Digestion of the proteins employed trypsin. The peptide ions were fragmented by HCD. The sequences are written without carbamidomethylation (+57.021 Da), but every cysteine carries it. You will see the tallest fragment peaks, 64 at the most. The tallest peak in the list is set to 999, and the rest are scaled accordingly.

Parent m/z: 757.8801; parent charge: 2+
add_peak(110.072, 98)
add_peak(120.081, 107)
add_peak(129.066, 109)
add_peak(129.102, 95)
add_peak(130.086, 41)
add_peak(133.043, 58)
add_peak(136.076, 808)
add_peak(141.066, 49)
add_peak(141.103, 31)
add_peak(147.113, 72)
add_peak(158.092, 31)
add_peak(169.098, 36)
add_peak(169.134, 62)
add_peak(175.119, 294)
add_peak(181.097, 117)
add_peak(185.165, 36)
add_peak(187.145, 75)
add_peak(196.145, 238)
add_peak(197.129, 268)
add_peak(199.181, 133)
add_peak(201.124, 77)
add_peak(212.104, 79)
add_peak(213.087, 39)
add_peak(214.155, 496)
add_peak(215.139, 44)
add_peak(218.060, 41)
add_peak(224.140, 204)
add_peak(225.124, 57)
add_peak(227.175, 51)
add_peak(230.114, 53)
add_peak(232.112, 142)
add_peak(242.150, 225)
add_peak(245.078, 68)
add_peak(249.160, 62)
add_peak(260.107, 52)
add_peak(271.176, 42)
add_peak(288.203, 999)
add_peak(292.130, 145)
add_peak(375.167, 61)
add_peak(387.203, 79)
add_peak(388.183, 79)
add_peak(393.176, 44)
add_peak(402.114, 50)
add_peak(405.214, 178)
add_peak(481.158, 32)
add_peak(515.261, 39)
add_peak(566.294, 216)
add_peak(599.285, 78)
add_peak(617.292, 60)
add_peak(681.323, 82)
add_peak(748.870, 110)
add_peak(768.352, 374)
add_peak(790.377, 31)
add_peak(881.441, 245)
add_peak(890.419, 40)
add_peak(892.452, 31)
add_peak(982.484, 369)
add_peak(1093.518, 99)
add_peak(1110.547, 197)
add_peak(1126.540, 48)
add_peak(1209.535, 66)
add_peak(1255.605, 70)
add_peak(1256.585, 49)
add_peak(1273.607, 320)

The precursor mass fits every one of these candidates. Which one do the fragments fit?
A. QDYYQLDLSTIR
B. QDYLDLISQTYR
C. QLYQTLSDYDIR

Option C.

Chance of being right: 99%
Fragment annotation: 136.076 -> imm. Y, 158.092 -> y1-17, 175.119 -> y1, 187.145 -> int(TL-28), 197.129 -> int(TL-18), 201.124 -> int(LS), 212.104 -> int(QT-18), 214.155 -> a2, 215.139 -> int(TL), 224.140 -> b2-18, 225.124 -> b2-17, 230.114 -> int(QT), 242.150 -> b2, 271.176 -> y2-17, 288.203 -> y2, 292.130 -> int(YQ), 375.167 -> int(YQT-18), 387.203 -> b3-18, 388.183 -> b3-17, 393.176 -> int(YQT), 405.214 -> b3, 481.158 -> int(SDYD), 515.261 -> b4-18, 566.294 -> y4, 617.292 -> b5-17, 681.323 -> y5, 748.870 -> precursor-18(2+), 768.352 -> y6, 881.441 -> y7, 982.484 -> y8, 1093.518 -> y9-17, 1110.547 -> y9, 1209.535 -> b10-18, 1255.605 -> y10-18, 1256.585 -> y10-17, 1273.607 -> y10